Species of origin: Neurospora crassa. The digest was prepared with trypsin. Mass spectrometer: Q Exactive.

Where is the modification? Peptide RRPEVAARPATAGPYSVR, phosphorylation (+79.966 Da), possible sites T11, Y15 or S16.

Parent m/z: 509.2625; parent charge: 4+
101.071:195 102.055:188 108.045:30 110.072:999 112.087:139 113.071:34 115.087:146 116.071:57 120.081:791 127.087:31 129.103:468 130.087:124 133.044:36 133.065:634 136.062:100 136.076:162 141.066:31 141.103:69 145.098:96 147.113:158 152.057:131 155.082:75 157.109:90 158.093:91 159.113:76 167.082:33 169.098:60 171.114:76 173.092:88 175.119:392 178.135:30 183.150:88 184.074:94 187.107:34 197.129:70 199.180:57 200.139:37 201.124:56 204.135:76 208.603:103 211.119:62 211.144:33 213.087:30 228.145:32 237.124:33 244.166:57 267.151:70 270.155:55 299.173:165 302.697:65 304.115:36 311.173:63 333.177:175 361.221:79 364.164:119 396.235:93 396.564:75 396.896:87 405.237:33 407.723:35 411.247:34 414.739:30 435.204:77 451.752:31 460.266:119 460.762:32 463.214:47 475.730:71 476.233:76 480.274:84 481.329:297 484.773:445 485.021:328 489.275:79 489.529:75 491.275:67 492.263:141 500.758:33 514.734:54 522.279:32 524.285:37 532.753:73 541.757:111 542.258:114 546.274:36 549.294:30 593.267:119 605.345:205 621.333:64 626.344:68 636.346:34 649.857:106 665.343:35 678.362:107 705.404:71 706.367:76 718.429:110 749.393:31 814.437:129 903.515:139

The answer is T11, corresponding to RRPEVAARPAT(ph)AGPYSVR. Ion(s) y4 at 524.285, y5 at 621.333 and y6 at 678.362: match for T11, no match for Y15. When tested against y3 at 361.221, y5 at 621.333 and y6 at 678.362, the placement at T11 holds and the placement at S16 does not.

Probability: 90%
Explained peaks: 175.119 y1, 361.221 y3, 524.285 y4, 621.333 y5, 311.173 y5 2+, 678.362 y6, 749.393 y7, 542.258 y15 3+, 157.109 b2 2+, 270.155 b4 2+, 158.093 y1-NH3, 500.758 y10-H3PO4 2+, 649.857 y13-H3PO4 2+, 522.279 b4-NH3, 460.266 b8-NH3 2+, 484.773 precursor-H3PO4 4+, 102.055 Imm-E, 112.087 Imm-R-NH3, 136.076 Imm-Y, 485.021 precursor-H3PO4 4+ isotope